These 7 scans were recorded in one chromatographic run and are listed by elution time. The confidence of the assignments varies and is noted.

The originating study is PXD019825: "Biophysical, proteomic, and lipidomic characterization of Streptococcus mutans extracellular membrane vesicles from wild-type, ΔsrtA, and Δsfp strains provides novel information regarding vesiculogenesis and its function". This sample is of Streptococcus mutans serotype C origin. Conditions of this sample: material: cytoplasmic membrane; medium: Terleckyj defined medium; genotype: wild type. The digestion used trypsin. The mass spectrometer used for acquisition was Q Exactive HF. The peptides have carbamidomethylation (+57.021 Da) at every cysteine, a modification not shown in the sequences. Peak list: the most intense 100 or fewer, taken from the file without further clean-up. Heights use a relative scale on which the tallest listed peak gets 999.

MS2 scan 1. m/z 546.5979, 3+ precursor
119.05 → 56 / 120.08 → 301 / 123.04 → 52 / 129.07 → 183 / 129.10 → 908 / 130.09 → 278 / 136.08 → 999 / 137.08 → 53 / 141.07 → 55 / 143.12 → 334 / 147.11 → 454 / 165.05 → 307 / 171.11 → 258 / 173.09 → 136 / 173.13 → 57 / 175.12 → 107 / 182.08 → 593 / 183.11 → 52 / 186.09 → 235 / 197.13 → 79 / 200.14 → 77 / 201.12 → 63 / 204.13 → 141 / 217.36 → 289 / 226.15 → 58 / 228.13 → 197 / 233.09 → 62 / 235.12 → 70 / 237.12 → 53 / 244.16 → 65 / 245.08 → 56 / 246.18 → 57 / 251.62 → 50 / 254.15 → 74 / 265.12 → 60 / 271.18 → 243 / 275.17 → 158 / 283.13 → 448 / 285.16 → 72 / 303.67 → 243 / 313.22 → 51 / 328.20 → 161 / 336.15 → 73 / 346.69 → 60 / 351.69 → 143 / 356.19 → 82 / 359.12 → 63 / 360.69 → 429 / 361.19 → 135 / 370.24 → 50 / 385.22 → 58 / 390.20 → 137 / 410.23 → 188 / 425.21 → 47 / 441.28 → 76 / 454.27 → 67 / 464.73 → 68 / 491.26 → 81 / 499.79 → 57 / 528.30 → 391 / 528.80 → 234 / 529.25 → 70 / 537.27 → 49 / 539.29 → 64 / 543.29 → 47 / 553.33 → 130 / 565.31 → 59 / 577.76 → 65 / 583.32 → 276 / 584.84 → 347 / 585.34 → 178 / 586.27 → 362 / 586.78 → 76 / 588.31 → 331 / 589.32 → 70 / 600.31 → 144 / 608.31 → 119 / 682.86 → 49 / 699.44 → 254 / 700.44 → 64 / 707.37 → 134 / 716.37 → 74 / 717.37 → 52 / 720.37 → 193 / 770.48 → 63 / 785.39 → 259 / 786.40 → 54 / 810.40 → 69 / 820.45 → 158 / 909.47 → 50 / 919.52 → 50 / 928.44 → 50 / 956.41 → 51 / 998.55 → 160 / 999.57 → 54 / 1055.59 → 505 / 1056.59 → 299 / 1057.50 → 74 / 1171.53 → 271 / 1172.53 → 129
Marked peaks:
182.08,y1
283.13,y2
537.27,b5
928.44,b8
464.73,b8++
1057.50,b9
529.25,b9++
1171.53,b10
586.27,b10++
265.12,y2-H2O
336.15,y3-H2O
577.76,b10-NH3++
359.12,internal DEN
136.08,Imm-Y
137.08,Imm-Y 13C
586.78,b10++ 13C
1172.53,b10 13C
Assignment: KSPHSLYDENLATY 85%
Protein: Argininosuccinate synthase (argG, Q8CWZ0)
Observed mass: 1636.772 Da

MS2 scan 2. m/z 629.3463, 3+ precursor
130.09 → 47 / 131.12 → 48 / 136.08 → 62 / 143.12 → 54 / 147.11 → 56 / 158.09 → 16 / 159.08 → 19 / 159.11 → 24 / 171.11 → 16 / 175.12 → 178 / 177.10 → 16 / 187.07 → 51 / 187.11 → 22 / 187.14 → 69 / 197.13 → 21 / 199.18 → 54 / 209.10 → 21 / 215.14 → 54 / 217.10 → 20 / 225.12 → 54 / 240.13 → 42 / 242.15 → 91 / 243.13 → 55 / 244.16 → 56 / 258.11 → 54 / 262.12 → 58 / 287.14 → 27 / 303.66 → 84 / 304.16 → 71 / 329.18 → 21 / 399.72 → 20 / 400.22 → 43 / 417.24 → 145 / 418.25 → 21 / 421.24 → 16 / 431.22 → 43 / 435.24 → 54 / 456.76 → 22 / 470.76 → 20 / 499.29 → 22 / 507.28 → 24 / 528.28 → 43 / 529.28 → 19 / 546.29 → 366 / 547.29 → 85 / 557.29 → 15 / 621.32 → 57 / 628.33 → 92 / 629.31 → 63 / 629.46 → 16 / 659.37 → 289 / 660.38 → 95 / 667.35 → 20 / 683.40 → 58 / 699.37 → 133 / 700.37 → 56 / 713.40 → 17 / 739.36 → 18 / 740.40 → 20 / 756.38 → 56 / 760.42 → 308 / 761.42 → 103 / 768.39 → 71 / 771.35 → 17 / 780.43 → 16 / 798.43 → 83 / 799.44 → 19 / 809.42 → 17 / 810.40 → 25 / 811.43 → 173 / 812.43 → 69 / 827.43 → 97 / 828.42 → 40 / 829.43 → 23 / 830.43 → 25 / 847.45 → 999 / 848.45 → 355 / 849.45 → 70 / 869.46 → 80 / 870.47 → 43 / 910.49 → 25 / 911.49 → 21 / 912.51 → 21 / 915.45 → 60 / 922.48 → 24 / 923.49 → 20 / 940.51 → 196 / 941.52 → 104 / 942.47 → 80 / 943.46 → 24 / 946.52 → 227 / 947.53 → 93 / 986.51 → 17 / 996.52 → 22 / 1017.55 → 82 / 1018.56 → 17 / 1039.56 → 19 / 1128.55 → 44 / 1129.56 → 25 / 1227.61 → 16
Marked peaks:
175.12,y1
417.24,y3
546.29,y4
659.37,y5
760.42,y6
847.45,y7
946.52,y8
1017.55,y9
242.15,b2
499.29,b4
683.40,b6
798.43,b7
399.72,b7++
869.46,b8
435.24,b8++
940.51,b9
470.76,b9++
158.09,y1-NH3
287.14,y2-NH3
400.22,y3-NH3
528.28,y4-H2O
829.43,y7-H2O
830.43,y7-NH3
225.12,b2-NH3
780.43,b7-H2O
922.48,b9-H2O
912.51,a9
143.12,internal AV-CO
159.08,internal AD-CO
159.11,internal VS-CO
171.11,internal AV
187.07,internal AD
187.11,internal VS
187.14,internal TI-CO
197.13,internal TI-H2O
215.14,internal TI
243.13,internal EL
258.11,internal ADA
329.18,internal AAVS
431.22,internal STIE
418.25,y3 13C
529.28,y4-H2O 13C
547.29,y4 13C
660.38,y5 13C
761.42,y6 13C
799.44,b7 13C
848.45,y7 13C
870.47,b8 13C
923.49,b9-H2O 13C
941.52,b9 13C
947.53,y8 13C
1018.56,y9 13C
Assignment: IQKELADAAVSTIEIER 99%
Protein: Small ribosomal subunit protein uS3 (rpsC, P59186)
Observed mass: 1885.017 Da

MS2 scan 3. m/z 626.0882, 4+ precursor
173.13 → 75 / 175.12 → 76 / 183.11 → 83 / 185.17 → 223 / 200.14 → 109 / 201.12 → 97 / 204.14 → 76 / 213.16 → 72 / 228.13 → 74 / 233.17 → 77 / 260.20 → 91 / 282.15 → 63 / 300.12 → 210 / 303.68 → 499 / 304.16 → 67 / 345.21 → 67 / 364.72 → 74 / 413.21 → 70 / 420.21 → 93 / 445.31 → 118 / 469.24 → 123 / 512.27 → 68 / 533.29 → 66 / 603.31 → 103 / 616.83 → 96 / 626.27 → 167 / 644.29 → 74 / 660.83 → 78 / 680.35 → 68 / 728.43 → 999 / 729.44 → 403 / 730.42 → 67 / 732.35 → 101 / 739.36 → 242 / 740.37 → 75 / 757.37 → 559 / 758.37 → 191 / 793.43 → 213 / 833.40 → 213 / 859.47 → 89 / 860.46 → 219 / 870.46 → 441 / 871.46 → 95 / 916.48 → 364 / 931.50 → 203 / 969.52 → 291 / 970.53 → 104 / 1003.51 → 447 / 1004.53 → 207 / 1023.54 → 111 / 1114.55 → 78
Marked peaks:
260.20,y2
445.31,y4
728.43,y7
364.72,y7++
859.47,y8
916.48,y9
1003.51,y10
616.83,y12++
413.21,b4
512.27,b5
757.37,b8
870.46,b9
969.52,b10
1114.55,y11-NH3
739.36,b8-H2O
173.13,internal VT-CO
183.11,internal VT-H2O
185.17,internal IV-CO
201.12,internal VT
213.16,internal IV
300.12,internal PSD
469.24,internal PADGK
729.44,y7 13C
758.37,b8 13C
871.46,b9 13C
970.53,b10 13C
Assignment: IPSDVTSGIVVLSTQSGMPADGKLK selected as M+1 95%
Protein: Serine protease HtrA (htrA, Q8DRQ6)
Observed mass: 2500.324 Da (M+1 peak)

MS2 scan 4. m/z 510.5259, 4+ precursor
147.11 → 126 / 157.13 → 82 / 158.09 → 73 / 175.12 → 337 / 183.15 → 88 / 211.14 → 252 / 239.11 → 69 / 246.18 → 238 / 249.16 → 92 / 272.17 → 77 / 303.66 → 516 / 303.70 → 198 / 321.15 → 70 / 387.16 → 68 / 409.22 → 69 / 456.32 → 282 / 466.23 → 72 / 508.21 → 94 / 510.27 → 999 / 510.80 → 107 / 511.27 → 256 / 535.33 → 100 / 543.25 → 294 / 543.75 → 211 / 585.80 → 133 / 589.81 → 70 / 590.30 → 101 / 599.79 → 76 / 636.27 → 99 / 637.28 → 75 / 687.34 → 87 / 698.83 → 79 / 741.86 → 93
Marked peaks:
147.11,y1
246.18,y2
456.32,y4
543.25,b9++
599.79,b10++
741.86,b13++
687.34,b6-NH3
543.75,b9++ 13C
Assignment: AKIYNNITELIGNTPIVK plus a calcium ion in place of two protons (+37.947 Da), site not determined 40%
Observed mass: 2038.074 Da

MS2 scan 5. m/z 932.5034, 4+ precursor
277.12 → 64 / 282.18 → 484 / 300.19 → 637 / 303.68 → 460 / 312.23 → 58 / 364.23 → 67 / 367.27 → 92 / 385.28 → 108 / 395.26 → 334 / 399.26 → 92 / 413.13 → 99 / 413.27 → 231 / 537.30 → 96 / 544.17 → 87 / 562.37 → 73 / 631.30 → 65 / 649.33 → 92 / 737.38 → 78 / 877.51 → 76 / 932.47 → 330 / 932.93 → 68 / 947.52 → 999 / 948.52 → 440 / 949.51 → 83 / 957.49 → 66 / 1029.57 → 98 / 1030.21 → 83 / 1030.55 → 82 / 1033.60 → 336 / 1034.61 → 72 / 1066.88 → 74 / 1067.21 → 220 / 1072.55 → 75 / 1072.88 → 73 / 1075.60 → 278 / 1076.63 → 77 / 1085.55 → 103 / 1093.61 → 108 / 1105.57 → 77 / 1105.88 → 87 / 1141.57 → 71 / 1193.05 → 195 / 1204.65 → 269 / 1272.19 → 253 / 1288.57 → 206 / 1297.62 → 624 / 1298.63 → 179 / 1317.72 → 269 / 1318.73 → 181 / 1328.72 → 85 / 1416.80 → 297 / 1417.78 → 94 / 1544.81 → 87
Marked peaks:
537.30,y5
737.38,y7
947.52,y9
1075.60,y10
1204.65,y11
1317.72,y12
1416.80,y13
1029.57,y20++
1093.61,y21++
1272.19,y24++
1328.72,y25++
1072.55,y30+++
1105.57,y31+++
300.19,b3
413.27,b4
649.33,y6-NH3
282.18,b3-H2O
395.26,b4-H2O
385.28,a4
312.23,internal VVL
399.26,internal VSLV
631.30,internal PIAEGY
948.52,y9 13C
949.51,y9 13C2
1318.73,y12 13C
Assignment: IVSLVQNGEMIN[Deamidated]ELKSGQVNGVVLEKPIAEGYVAK 55%; or IVSLVQNGEMINELKSGQVN[Deamidated]GVVLEKPIAEGYVAK 15%; or IVSLVQN[Deamidated]GEMINELKSGQVNGVVLEKPIAEGYVAK 10%
These differ only in where the modification sits.
Protein: Transporter substrate-binding domain-containing protein (IGS65_004050, A0AAX1K4K2)
Observed mass: 3725.984 Da

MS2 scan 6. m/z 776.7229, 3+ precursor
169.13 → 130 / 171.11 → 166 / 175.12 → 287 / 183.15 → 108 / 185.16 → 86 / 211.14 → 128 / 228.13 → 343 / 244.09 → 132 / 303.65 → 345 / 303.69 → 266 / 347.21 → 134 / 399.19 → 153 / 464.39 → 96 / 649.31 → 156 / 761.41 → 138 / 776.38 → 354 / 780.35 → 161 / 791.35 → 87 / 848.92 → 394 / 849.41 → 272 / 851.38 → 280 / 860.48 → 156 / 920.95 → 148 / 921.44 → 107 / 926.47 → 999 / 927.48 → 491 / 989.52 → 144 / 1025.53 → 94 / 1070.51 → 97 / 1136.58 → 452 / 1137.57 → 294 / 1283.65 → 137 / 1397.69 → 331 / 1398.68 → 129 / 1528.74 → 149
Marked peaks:
175.12,y1
761.41,y6
860.48,y7
989.52,y8
1136.58,y9
1283.65,y10
1397.69,y11
1528.74,y12
848.92,y14++
920.95,y16++
171.11,b2
228.13,b3
1070.51,y19-H2O++
849.41,y14++ 13C
921.44,y16++ 13C
Assignment: VAGFIGSPAMNFFEVTVEKER 99%
Protein: Sn-glycerol-3-phosphate ABC transporter ATP-binding protein UgpC (ugpC, A0AAX1K3J9)
Observed mass: 2327.147 Da

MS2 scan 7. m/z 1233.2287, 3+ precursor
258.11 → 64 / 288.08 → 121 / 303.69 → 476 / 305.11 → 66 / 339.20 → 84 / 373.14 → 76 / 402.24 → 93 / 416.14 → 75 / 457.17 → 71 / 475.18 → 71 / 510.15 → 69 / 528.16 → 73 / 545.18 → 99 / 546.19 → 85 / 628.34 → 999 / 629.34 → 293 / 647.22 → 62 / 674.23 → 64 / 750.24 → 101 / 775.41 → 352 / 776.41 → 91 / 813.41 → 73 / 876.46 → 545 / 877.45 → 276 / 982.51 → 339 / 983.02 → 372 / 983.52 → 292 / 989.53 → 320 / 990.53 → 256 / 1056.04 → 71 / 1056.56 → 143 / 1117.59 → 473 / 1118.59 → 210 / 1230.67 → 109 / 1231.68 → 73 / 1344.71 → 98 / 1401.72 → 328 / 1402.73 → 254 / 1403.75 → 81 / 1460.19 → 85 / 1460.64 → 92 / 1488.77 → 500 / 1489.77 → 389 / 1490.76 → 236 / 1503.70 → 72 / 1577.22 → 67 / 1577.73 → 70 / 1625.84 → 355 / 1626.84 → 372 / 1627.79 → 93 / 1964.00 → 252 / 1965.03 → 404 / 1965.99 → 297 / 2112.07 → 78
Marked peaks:
402.24,y3
628.34,y5
775.41,y6
876.46,y7
989.53,y8
1117.59,y9
1230.67,y10
1344.71,y11
1401.72,y12
1488.77,y13
1625.84,y14
813.41,y14++
877.45,y15++
1964.00,y17
982.51,y17++
1056.04,y18++
1460.19,y24++
1503.70,y25++
1577.22,y26++
288.08,b3
416.14,b4
545.18,b5
528.16,b5-NH3
674.23,b6-H2O
258.11,internal QE
339.20,internal PLQ
373.14,internal DQE
629.34,y5 13C
776.41,y6 13C
983.02,y17++ 13C
983.52,y17++ 13C2
990.53,y8 13C
1118.59,y9 13C
1231.68,y10 13C
1402.73,y12 13C
1489.77,y13 13C
1490.76,y13 13C2
1577.73,y26++ 13C
1626.84,y14 13C
Assignment: GDDQEFSEEN[Deamidated]CFQFPLQHSGNIQLTFPENIR 45%; or GDDQEFSEENCFQ[Deamidated]FPLQHSGNIQLTFPENIR 25%; or GDDQEFSEENCFQFPLQHSGNIQLTFPENIR selected as M+1 25%
Observed mass: 3696.664 Da